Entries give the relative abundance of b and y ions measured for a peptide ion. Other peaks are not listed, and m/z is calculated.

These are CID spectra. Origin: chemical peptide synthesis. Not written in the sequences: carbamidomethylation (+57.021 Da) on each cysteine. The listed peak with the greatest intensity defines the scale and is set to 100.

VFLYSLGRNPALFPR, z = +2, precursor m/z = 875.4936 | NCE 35
247.1441 4 b2
272.1717 13 y2
360.2282 12 b3
419.2401 23 y3
468.7687 3 b8++
485.7827 3 y8++
514.2934 9 y9++
525.7902 8 b9++
532.3242 18 y4
570.8354 8 y10++
574.3166 2 b10++
603.3613 7 y5
609.8351 9 b11++
610.3235 4 b5
614.3515 8 y11++
666.3771 6 b12++
695.8831 8 y12++
700.4141 100 y6
723.4076 4 b6
739.9114 3 b13++
752.4252 23 y13++
788.4377 4 b14++
814.4570 72 y7
825.9594 10 y14++
936.5302 34 b8
970.5581 3 y8
1027.5796 7 y9
1050.5731 52 b9
1140.6637 4 y10
1147.6259 2 b10
1218.6630 22 b11
1227.6957 5 y11
1331.7471 67 b12
1478.8154 84 b13
1575.8682 9 b14

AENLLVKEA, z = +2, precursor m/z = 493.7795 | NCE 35
201.0870 50 b2
219.0975 14 y2
315.1299 18 b3
347.1925 100 y3
384.7343 5 b7++
393.7396 5 y7++
428.2140 40 b4
446.2609 65 y4
449.2556 97 b8++
458.2609 6 y8++
541.2980 42 b5
559.3450 69 y5
640.3665 85 b6
672.4291 14 y6
768.4614 20 b7
786.4720 42 y7
897.5040 24 b8
915.5146 1 y8

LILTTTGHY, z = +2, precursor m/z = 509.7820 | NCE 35
182.0812 2 y1
227.1754 37 b2
340.2595 10 b3
376.1616 5 y3
396.6980 7 y7++
419.2451 1 b8++
441.3072 7 b4
453.2400 2 y8++
477.2092 8 y4
542.3548 2 b5
578.2569 15 y5
643.4025 3 b6
679.3046 32 y6
792.3887 100 y7
837.4828 3 b8
905.4727 2 y8

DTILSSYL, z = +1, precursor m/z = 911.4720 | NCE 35
295.1652 2 y2
330.1660 6 b3
443.2500 12 b4
469.2293 9 y4
530.2820 12 b5
582.3134 17 y5
617.3141 14 b6
695.3974 5 y6
780.3774 100 b7
796.4451 3 y7

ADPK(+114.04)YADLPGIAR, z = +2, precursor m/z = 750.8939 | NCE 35
513.3143 11 y5
526.2620 2 b4
626.3984 7 y6
657.8619 100 y11++
689.3253 5 b5
715.3754 1 y12++
741.4254 6 y7
812.4625 7 y8
875.3893 3 b7
975.5258 7 y9
988.4734 6 b8
1255.6317 1 b11

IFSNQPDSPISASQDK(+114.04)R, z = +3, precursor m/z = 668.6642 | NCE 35
261.1598 5 b2
330.6748 2 y4++
348.1918 2 b3
374.1908 2 y5++
417.2568 17 y2
453.2254 3 y7++
462.2347 2 b4
532.2838 3 y3
558.2938 4 y9++
590.2933 14 b5
601.8098 7 y10++
660.3423 3 y4
707.8497 100 y12++
747.3744 7 y5
771.8790 2 y13++
802.3730 1 b7
818.4115 2 y6
828.9005 5 y14++
872.4164 44 y15++
889.4050 2 b8
905.4435 6 y7
945.9507 7 y16++
1099.5419 2 b10

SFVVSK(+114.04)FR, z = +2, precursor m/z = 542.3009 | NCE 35
175.1190 4 y1
235.1077 40 b2
322.1874 17 y2
326.1823 2 y4++
334.1761 56 b3
375.7165 6 y5++
381.7109 2 b6++
425.2507 42 y6++
433.2445 19 b4
455.2451 2 b7++
498.7849 8 y7++
520.2766 17 b5
564.3253 22 y3
651.3573 100 y4
750.4257 85 y5
762.4145 8 b6
849.4941 35 y6
909.4828 4 b7

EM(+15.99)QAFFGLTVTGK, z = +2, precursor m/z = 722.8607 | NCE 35
277.0853 2 b2
305.1819 16 y3
404.2504 11 y4
405.1439 3 b3
476.1810 4 b4
505.2980 37 y5
584.8217 7 y11++
618.3821 7 y6
623.2494 7 b5
658.3394 4 y12++
675.4036 73 y7
770.3178 6 b6
822.4720 100 y8
940.4233 6 b8
969.5404 64 y9
1040.5775 19 y10
1041.4709 7 b9
1140.5394 3 b10
1168.6361 17 y11
1241.5870 2 b11

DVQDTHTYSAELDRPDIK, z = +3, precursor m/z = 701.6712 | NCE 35
260.1969 15 y2
314.6925 2 y5++
559.2358 1 b5
624.2624 10 b11++
628.3777 2 y5
653.8355 1 y11++
743.4046 1 y6
772.8888 6 y13++
797.3424 2 b7
816.3685 3 b14++
823.4127 6 y14++
856.4887 1 y7
864.8948 3 b15++
880.9261 15 y15++
922.4083 100 b16++
944.9554 12 y16++
978.9503 6 b17++
1475.6285 1 b13

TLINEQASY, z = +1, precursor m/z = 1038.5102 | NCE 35
328.2231 2 b3
340.1503 2 y3
442.2660 6 b4
468.2089 20 y4
571.3086 27 b5
597.2515 11 y5
699.3672 46 b6
711.2944 33 y6
770.4043 100 b7
824.3785 31 y7
857.4363 78 b8

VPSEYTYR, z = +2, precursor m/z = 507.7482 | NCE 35
197.1284 4 b2
338.1823 1 y2
409.6876 1 y6++
413.2031 2 b4
439.2299 4 y3
458.2140 100 y7++
602.2933 11 y4
731.3359 4 y5
818.3679 21 y6
915.4207 6 y7

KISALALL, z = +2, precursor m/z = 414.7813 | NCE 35
132.1019 19 y1
242.1863 3 b2
245.1860 16 y2
316.2231 14 y3
329.2183 2 b3
349.2340 34 b7++
400.2554 3 b4
429.3072 2 y4
500.3443 2 y5
513.3395 25 b5
584.3766 38 b6
587.3763 3 y6
697.4607 100 b7

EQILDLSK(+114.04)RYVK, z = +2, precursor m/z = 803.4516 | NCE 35
246.1812 5 y2
258.1085 10 b2
371.1925 14 b3
409.2445 8 y3
447.7614 1 y6++
484.2766 5 b4
504.3035 32 y7++
561.8170 14 y8++
565.3456 20 y4
599.3035 15 b5
618.3589 23 y9++
674.9010 34 y10++
680.8646 5 b10++
712.3876 19 b6
730.3988 37 b11++
738.9303 22 y11++
807.4835 4 y5
894.5156 45 y6
1007.5997 100 y7
1041.5575 3 b8
1122.6266 53 y8
1197.6586 9 b9
1235.7107 26 y9
1348.7947 11 y10
1360.7219 12 b10
1459.7904 23 b11

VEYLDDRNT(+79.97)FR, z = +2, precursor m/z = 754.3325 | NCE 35
229.1183 5 b2
322.1874 71 y2
387.1763 5 y5++
392.1816 20 b3
444.6898 4 y6++
446.2140 3 b7++
502.2033 10 y7++
503.2014 2 y3
505.2657 4 b4
558.7453 16 y8++
593.7424 5 b9++
617.2443 12 y4
620.2926 27 b5
640.2770 76 y9++
667.2767 6 b10++
704.7983 100 y10++
735.3196 23 b6
773.3454 30 y5
888.3724 22 y6
891.4207 7 b7
1003.3993 11 y7
1005.4636 9 b8
1116.4834 2 y8
1186.4777 10 b9
1333.5460 8 b10